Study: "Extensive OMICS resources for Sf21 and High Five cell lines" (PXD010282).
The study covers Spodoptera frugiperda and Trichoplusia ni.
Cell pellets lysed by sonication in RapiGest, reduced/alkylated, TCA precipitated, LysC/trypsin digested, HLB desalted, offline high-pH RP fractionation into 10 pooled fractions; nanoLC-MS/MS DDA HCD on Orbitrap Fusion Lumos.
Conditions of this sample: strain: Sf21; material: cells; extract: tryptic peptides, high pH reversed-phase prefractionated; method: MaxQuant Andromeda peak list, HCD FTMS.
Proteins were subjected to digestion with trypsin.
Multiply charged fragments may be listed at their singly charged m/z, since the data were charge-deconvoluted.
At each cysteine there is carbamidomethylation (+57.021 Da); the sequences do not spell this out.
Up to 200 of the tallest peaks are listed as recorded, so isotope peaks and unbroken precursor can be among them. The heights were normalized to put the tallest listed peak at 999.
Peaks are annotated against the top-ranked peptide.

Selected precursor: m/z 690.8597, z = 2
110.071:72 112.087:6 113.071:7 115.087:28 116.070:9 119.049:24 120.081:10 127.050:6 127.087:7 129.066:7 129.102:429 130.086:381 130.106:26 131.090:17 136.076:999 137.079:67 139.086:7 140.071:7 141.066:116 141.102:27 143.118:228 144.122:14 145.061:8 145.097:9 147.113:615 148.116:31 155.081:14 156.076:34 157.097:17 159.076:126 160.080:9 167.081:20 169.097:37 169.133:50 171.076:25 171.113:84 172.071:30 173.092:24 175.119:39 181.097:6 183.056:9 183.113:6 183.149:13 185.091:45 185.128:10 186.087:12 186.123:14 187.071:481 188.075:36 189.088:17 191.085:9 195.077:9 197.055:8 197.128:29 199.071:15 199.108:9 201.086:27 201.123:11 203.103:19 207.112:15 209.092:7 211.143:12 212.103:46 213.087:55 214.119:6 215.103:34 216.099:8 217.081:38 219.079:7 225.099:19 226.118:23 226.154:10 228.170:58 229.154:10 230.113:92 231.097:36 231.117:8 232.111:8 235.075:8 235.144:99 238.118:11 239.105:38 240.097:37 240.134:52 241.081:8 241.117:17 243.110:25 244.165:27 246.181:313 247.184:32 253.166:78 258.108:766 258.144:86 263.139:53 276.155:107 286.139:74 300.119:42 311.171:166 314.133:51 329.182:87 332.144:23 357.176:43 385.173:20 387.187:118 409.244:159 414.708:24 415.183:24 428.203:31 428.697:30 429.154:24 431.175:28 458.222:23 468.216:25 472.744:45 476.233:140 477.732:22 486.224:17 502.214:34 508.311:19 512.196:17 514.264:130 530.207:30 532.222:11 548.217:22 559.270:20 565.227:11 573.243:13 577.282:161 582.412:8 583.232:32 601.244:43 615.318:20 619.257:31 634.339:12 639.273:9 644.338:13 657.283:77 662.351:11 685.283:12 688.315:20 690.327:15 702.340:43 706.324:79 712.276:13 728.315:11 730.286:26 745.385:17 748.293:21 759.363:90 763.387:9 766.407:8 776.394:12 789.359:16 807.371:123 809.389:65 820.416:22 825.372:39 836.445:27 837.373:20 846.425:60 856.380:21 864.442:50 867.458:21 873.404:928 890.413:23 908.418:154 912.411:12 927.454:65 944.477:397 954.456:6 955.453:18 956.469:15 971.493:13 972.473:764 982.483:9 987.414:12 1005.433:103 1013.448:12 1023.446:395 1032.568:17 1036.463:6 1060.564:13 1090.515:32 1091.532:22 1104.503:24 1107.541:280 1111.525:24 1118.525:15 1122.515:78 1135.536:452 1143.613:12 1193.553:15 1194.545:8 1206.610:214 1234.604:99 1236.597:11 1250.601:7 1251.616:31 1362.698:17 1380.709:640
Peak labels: 147.11: y1 +K, 246.18: y2 +V, 409.24: y3 +Y, 508.31: y4 +V, 766.41: y7 +SGN, 867.46: y8 +T, 982.48: y9 +D, 1111.53: y10 +E, 514.26: b4, 702.34: b6 +TS, 759.36: b7 +G, 873.40: b8 +N, 972.47: b9 +V, 1135.54: b10 +Y, 1234.60: b11 +V, 129.10: y1-H2O, 130.09: y1-NH3, 228.17: y2-H2O, 229.15: y2-NH3, 662.35: y6-NH3, 1250.60: y11-NH3, 253.17: b2-NH3, 856.38: b8-NH3, 428.20: b8-H2O(2+), 428.70: b8-NH3(2+), 954.46: b9-H2O, 955.45: b9-NH3, 477.73: b9-H2O(2+), 559.27: b10-H2O(2+), 944.48: a9, 1107.54: a10, 1206.61: a11, 1380.71: precursor, 112.09: Imm-R-NH3, 136.08: Imm-Y, 130.11: y1-H2O+i, 131.09: y1-NH3+i, 137.08: Imm-Y+i, 148.12: y1+i, 247.18: y2+i
Peptide call: IREDTSGNVYVK, probability 99%
Modified residues: none; Precursor error: +0.3 ppm; Backbone bonds with an ion: 10 of 11; Residues the ladder does not order: I1-R2